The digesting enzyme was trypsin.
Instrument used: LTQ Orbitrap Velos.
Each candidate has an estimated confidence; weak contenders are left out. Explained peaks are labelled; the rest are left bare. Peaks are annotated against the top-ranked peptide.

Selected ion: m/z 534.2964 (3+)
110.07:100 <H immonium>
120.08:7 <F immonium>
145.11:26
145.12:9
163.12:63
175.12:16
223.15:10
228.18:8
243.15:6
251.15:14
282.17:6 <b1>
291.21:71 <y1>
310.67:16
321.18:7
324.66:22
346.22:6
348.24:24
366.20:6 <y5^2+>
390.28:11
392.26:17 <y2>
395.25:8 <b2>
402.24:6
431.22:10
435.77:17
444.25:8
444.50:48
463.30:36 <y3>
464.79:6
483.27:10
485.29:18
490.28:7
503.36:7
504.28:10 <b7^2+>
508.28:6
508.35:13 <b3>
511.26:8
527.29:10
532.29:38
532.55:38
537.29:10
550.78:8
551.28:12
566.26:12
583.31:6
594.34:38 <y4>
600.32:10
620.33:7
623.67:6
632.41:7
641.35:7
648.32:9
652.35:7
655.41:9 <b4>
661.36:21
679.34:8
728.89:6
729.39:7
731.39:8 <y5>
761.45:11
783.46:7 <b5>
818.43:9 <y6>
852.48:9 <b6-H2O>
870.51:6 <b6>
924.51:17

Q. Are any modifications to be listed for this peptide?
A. Affirmative: an iTRAQ 4-plex tag on the N-terminus and an iTRAQ 4-plex tag on K11.

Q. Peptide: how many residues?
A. It contains 11 residues.

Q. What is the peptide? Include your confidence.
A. (+144.10)-HLLFQSHMATK(+144.10) (99%)

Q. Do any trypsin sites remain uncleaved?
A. The peptide contains none.